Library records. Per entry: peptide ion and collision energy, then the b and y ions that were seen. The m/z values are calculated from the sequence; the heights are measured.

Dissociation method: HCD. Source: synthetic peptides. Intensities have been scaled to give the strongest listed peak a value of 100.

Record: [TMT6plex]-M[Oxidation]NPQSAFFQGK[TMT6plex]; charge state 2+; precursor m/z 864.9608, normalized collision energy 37
376.276   42 (y1)
377.206   32 (b1)
428.250   10 (y5++)
433.297   100 (y2)
491.249   24 (b2)
561.356   66 (y3)
588.301   2 (b3)
619.840   7 (y9++)
708.424   73 (y4)
716.360   5 (b4)
803.392   7 (b5)
855.493   62 (y5)
874.429   8 (b6)
926.530   43 (y6)
1013.562   53 (y7)
1021.497   9 (b7)
1141.620   12 (y8)
1168.566   2 (b8)
1238.673   66 (y9)
1296.624   2 (b9)
1352.716   19 (y10)

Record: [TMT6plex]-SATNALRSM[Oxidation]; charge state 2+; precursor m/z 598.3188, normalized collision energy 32
166.053   19 (y1)
253.085   35 (y2)
317.202   26 (b1)
388.239   14 (b2)
409.186   4 (y3)
472.280   100 (b7++)
489.287   12 (b3)
515.796   52 (b8++)
522.270   4 (y4)
593.308   8 (y5)
603.330   44 (b4)
674.367   91 (b5)
707.350   6 (y6)
787.451   61 (b6)
808.398   14 (y7)
879.435   19 (y8)

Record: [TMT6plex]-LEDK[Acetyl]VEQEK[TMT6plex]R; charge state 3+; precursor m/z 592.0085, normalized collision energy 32
175.119   22 (y1)
266.692   45 (y2++)
331.213   3 (y3++)
343.254   12 (b1)
379.218   10 (b4++)
395.243   47 (y4++)
428.753   3 (b5++)
459.764   3 (y5++)
472.297   9 (b2)
509.298   4 (y6++)
532.377   6 (y2)
587.324   60 (b3)
594.351   100 (y7++)
651.864   15 (y8++)
716.386   23 (y9++)
757.429   32 (b4)
789.478   3 (y4)
800.453   28 (b9++)
856.498   11 (b5)
918.521   3 (y5)
985.540   14 (b6)
1113.599   2 (b7)
1242.641   5 (b8)

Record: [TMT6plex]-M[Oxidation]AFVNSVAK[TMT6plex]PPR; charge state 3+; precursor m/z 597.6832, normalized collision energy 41
175.119   48 (y1)
272.172   13 (y2)
363.745   9 (y4++)
369.224   100 (y3)
377.206   15 (b1)
399.263   11 (y5++)
448.243   19 (b2)
448.798   9 (y6++)
492.314   12 (y7++)
549.335   20 (y8++)
595.311   21 (b3)
598.869   16 (y9++)
672.404   16 (y10++)
694.380   12 (b4)
707.922   37 (y11++)
726.482   20 (y4)
797.519   60 (y5)
808.422   5 (b5)
895.455   5 (b6)
896.588   20 (y6)
983.620   25 (y7)
1097.663   44 (y8)
1196.731   17 (y9)
1343.800   9 (y10)

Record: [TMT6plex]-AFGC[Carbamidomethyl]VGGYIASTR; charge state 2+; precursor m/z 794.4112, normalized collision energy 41
175.119   94 (y1)
276.167   13 (y2)
301.207   99 (b1)
363.199   20 (y3)
434.236   22 (y4)
448.276   36 (b2)
505.297   27 (b3)
547.320   10 (y5)
665.328   64 (b4)
710.383   6 (y6)
764.396   22 (b5)
767.405   9 (y7)
821.418   25 (b6)
824.426   27 (y8)
878.439   100 (b7)
923.495   15 (y9)
1041.503   51 (b8)
1083.525   10 (y10)
1140.547   21 (y11)
1154.587   8 (b9)
1225.624   4 (b10)
1287.615   25 (y12)

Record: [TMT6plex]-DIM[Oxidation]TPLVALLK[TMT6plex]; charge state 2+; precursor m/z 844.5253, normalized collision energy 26
345.197   34 (b1)
376.276   76 (y1)
458.281   39 (b2)
489.360   30 (y2)
602.444   19 (y3)
605.317   21 (b3)
673.481   39 (y4)
706.364   61 (b4)
772.549   16 (y5)
916.501   13 (b6)
982.686   100 (y7)
1015.570   25 (b7)
1083.734   27 (y8)
1086.607   19 (b8)
1199.691   26 (b9)
1230.769   23 (y9)
1312.775   25 (b10)
1343.853   16 (y10)

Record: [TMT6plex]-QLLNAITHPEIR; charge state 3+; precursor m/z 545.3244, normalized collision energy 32
175.119   8 (y1)
257.653   3 (y4++)
288.203   31 (y2)
326.182   21 (y5++)
358.229   8 (b1)
376.706   15 (y6++)
417.246   2 (y3)
433.248   6 (y7++)
468.767   4 (y8++)
471.313   25 (b2)
514.298   100 (y4)
525.788   3 (y9++)
560.837   10 (b8++)
584.397   21 (b3)
638.872   1 (y11++)
651.357   39 (y5)
673.885   15 (b10++)
698.440   45 (b4)
730.427   3 (b11++)
752.405   82 (y6)
769.477   68 (b5)
865.489   13 (y7)
882.561   20 (b6)
936.526   6 (y8)
983.609   26 (b7)
1050.569   6 (y9)

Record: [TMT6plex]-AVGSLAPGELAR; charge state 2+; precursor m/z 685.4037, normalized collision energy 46
175.119   98 (y1)
246.156   15 (y2)
301.207   95 (b1)
359.240   29 (y3)
400.276   32 (b2)
457.297   32 (b3)
488.283   2 (y4)
544.329   100 (b4)
642.357   30 (y6)
657.413   63 (b5)
713.394   16 (y7)
728.450   50 (b6)
826.478   6 (y8)
882.525   5 (b8)
913.510   5 (y9)
970.532   17 (y10)
1011.567   4 (b9)
1069.600   11 (y11)

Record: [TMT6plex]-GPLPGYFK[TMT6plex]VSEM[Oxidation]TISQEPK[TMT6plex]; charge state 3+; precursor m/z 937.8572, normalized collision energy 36
287.192   21 (b1)
376.276   12 (y1)
384.244   5 (b2)
473.328   100 (y2)
497.328   33 (b3)
602.371   12 (y3)
651.403   3 (b5)
659.900   15 (b8++)
709.434   10 (b9++)
730.430   8 (y4)
752.950   6 (b10++)
814.466   6 (b6)
817.462   40 (y5)
890.989   2 (b12++)
930.546   13 (y6)
941.513   2 (b13++)
961.534   3 (b7)
998.055   1 (b14++)
999.553   2 (y13++)
1031.593   7 (y7)
1041.571   1 (b15++)
1109.595   1 (y15++)
1158.121   1 (y16++)
1170.121   1 (b17++)
1318.792   1 (b8)
1394.703   1 (y10)